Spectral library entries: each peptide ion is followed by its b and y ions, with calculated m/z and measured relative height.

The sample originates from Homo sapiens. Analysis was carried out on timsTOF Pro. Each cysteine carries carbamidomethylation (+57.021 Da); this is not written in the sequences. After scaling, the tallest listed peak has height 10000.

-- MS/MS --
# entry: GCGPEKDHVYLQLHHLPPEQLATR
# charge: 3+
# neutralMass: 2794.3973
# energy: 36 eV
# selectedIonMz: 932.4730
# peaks
649.852 | 10000 = y11²⁺; 692.819 | 8433 = b12²⁺; 1084.074 | 8433 = y18²⁺;
886.420 | 6626 = b15²⁺; 1026.561 | 5664 = y17²⁺; 942.962 | 5303 = b16²⁺;
501.176 | 4700 = b5; 1024.579 | 4458 = y9; 817.891 | 4338 = b14²⁺;
814.442 | 3977 = y7; 911.495 | 3013 = y8; 1161.637 | 1445 = y10;
1148.121 | 1326 = y19²⁺

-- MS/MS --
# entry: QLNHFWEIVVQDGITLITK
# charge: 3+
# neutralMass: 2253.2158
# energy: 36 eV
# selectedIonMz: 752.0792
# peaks
955.442 | 10000 = b7; 361.245 | 9028 = y3; 826.399 | 7778 = b6;
544.322 | 7500 = y10²⁺; 478.225 | 7085 = b7²⁺; 988.567 | 6943 = y9;
860.509 | 5972 = y8; 534.767 | 5693 = b8²⁺; 474.329 | 3193 = y4;
745.482 | 3193 = y7; 575.376 | 3057 = y5; 493.252 | 2917 = b4;
1068.526 | 2917 = b8; 1167.595 | 1528 = b9

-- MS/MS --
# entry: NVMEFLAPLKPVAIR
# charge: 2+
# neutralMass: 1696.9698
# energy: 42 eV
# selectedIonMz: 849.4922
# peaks
474.202 | 10000 = b4; 893.593 | 8306 = y8; 555.361 | 6665 = y5;
964.630 | 5737 = y9; 345.159 | 5137 = b3; 734.354 | 4263 = b6;
359.240 | 3279 = y3; 621.270 | 3169 = b5; 805.391 | 3115 = b7;
1353.825 | 3115 = y12; 796.540 | 3059 = y7; 683.456 | 2622 = y6;
288.203 | 2076 = y2; 1240.676 | 2076 = b11; 1224.783 | 1476 = y11;
1410.781 | 1311 = b13; 1484.866 | 1147 = y13; 1143.623 | 1093 = b10;
214.119 | 547 = b2; 902.444 | 547 = b8; 1077.714 | 547 = y10

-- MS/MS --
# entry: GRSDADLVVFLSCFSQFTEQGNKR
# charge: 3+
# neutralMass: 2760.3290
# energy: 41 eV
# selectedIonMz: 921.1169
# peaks
474.278 | 10000 = y4; 530.775 | 9507 = b10²⁺; 416.717 | 8643 = y7²⁺;
407.706 | 8149 = b8²⁺; 715.337 | 6914 = b7; 457.241 | 6792 = b9²⁺;
587.317 | 6792 = b11²⁺; 832.427 | 6792 = y7; 913.474 | 6421 = b9;
1060.542 | 6050 = b10; 731.379 | 5928 = y6; 891.928 | 5928 = b16²⁺;
1274.610 | 5928 = y22²⁺; 490.251 | 5801 = y8²⁺; 1015.986 | 5430 = b18²⁺;
710.848 | 5308 = b13²⁺; 851.404 | 5308 = y14²⁺; 630.833 | 5063 = b12²⁺;
554.281 | 4939 = y9²⁺; 814.405 | 4692 = b8; 416.189 | 4568 = b4;
1024.007 | 4443 = y17²⁺; 1231.094 | 4321 = y21²⁺; 602.253 | 3828 = b6;
751.346 | 3579 = y12²⁺; 1173.626 | 3333 = b11; 602.337 | 3086 = y5;
1194.586 | 2715 = y10; 671.331 | 1729 = y11²⁺; 979.496 | 1357 = y8;
1341.655 | 1357 = y11

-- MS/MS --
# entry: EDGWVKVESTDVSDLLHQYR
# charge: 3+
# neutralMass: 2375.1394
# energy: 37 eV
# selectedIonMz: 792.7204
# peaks
488.178 | 10000 = b4; 603.300 | 9551 = y4; 814.409 | 9326 = b7;
415.238 | 8877 = y6²⁺; 516.267 | 7866 = y8²⁺; 466.241 | 6519 = y3;
358.696 | 6406 = y5²⁺; 302.154 | 6294 = y4²⁺; 565.801 | 6182 = y9²⁺;
887.431 | 5732 = b16²⁺; 895.458 | 5732 = y15²⁺; 1562.745 | 5732 = y13;
1019.989 | 5508 = b18²⁺; 781.876 | 5396 = y13²⁺; 338.182 | 5059 = y2;
944.495 | 4832 = y7; 715.341 | 4607 = b6; 774.347 | 3708 = b14²⁺;
944.992 | 3259 = y16²⁺; 829.468 | 2810 = y6; 955.960 | 2810 = b17²⁺;
1031.527 | 2585 = y8; 717.355 | 2472 = y12²⁺; 716.384 | 2247 = y5;
587.246 | 1236 = b5; 302.098 | 1124 = b3; 1130.595 | 1124 = y9

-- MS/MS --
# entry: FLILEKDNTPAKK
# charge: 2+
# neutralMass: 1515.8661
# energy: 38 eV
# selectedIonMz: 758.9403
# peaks
261.160 | 10000 = b2; 658.388 | 7803 = y6; 859.492 | 7031 = b7;
374.244 | 6372 = b3; 443.298 | 4395 = y4; 773.415 | 4285 = y7;
544.345 | 4175 = y5; 1030.553 | 4175 = y9; 275.208 | 3735 = y2;
1256.721 | 3735 = y11; 616.370 | 3516 = b5; 973.535 | 3406 = b8;
346.245 | 2966 = y3; 744.465 | 2856 = b6; 1143.637 | 2637 = y10;
1074.583 | 2527 = b9; 901.510 | 2307 = y8; 487.328 | 1208 = b4;
1370.768 | 1099 = b12

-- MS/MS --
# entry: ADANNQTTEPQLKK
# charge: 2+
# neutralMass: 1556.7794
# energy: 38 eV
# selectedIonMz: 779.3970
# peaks
613.403 | 10000 = y5; 486.194 | 7251 = b5; 275.208 | 7144 = y2;
388.292 | 7144 = y3; 516.350 | 4285 = y4; 944.541 | 4285 = y8;
1186.643 | 3955 = y10; 258.108 | 3406 = b3; 614.253 | 2966 = b6;
843.493 | 2856 = y7; 816.348 | 2197 = b8; 742.446 | 1538 = y6;
1072.600 | 1428 = y9

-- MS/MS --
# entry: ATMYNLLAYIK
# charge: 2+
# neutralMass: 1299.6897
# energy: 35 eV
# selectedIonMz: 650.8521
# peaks
423.260 | 10000 = y3; 607.381 | 9653 = y5; 304.133 | 8389 = b3;
834.508 | 7012 = y7; 720.465 | 5864 = y6; 1041.507 | 5518 = b9;
1128.612 | 5171 = y9; 494.297 | 4597 = y4; 997.572 | 4597 = y8;
260.197 | 2644 = y2